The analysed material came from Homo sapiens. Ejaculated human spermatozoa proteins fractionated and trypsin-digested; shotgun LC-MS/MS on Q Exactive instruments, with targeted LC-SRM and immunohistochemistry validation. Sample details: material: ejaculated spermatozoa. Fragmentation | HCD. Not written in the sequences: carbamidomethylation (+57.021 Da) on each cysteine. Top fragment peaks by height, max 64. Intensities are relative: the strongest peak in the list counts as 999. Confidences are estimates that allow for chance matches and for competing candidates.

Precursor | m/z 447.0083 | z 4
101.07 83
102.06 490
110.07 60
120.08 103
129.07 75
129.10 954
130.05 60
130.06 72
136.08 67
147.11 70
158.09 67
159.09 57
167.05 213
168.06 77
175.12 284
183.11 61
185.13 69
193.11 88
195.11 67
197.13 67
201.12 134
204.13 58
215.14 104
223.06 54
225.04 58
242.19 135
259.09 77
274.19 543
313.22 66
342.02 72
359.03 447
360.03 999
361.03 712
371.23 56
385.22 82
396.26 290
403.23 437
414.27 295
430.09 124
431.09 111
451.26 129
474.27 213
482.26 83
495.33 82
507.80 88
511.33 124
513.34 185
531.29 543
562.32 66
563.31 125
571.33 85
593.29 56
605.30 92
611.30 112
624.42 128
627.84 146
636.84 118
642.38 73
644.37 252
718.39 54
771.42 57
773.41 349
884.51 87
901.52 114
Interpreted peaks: 175.12: y1, 274.19: y2, 403.23: y3, 474.27: y4, 531.29: y5, 644.37: y6, 773.41: y7, 901.52: y8, 451.26: y8^2, 507.80: y9^2, 636.84: y11^2, 242.19: b2, 313.22: b3, 414.27: b4, 513.34: b5, 642.38: b6, 771.42: b7, 884.51: b8, 571.33: b10^2, 158.09: y1-NH3, 385.22: y3-H2O, 193.11: y3-H2O^2, 563.31: y10-H2O^2, 627.84: y11-H2O^2, 396.26: b4-H2O, 495.33: b5-H2O, 562.32: b10-H2O^2, 101.07: GA-CO internal, 129.07: GA internal, 183.11: TV-H2O internal, 185.13: LA internal, 201.12: TV internal, 259.09: EE internal, 371.23: ELK internal, 102.06: imm. E
Top candidate: KLATVEELKEIGAEVR (high, 99%)
Modified residues: none
Theoretical neutral mass: 1784.0044 Da
Precursor mass error: -0.2 ppm
Intensity explained: 53%
Protein: Pyruvate dehydrogenase E1 component subunit alpha, testis-specific form, mitochondrial (PDHA2, P29803)
Taxon: Homo sapiens
Residues whose order the peaks leave open: K1-L2